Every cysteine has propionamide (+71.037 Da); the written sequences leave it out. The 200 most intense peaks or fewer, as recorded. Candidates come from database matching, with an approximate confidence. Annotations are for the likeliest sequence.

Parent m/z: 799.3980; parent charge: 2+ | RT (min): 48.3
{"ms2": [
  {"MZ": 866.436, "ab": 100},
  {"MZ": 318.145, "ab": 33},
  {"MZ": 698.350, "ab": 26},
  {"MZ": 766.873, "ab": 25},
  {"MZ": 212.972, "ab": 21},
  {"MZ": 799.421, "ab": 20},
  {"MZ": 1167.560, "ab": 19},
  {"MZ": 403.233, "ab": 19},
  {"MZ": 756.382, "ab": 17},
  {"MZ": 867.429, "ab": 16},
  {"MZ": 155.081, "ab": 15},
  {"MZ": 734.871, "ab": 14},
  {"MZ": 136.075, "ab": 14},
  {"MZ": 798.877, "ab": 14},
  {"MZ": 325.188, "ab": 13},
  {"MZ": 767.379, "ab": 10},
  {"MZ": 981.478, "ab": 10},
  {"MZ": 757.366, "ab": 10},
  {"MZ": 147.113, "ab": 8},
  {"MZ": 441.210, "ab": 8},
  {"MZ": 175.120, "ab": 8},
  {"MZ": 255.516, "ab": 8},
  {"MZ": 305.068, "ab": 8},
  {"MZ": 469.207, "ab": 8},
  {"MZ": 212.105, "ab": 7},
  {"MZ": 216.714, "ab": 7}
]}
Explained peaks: Imm-Y = 136.075 | b2 = 155.081 | y1 = 175.120 | b3 = 318.145 | y6 = 698.350 | y8 = 866.436 | y9 = 981.478 | y11 = 1167.560
Rank 1: GPYLSVDPAPPAEER
Conf.: 99%
Mods: none | Chemical formula: C71H108N18O24 | Calculated monoisotopic mass: 1596.7784 Da | Share of listed intensity explained: 49% | Backbone bonds with an ion: 7 of 14 | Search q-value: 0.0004 | Residues whose order the peaks leave open: G1-P2, S5-V6, P8-A9, P10-E14

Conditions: Sample species: Bos taurus. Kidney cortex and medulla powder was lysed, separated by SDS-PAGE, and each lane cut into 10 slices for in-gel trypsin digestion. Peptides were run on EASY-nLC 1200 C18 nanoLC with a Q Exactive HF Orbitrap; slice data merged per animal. Experimental condition: strain: German Holstein; material: kidney cortex and medulla; medium: total mixed ration, 15% crude protein. Enzyme used for proteolysis: trypsin. Spectrometer: Q Exactive HF.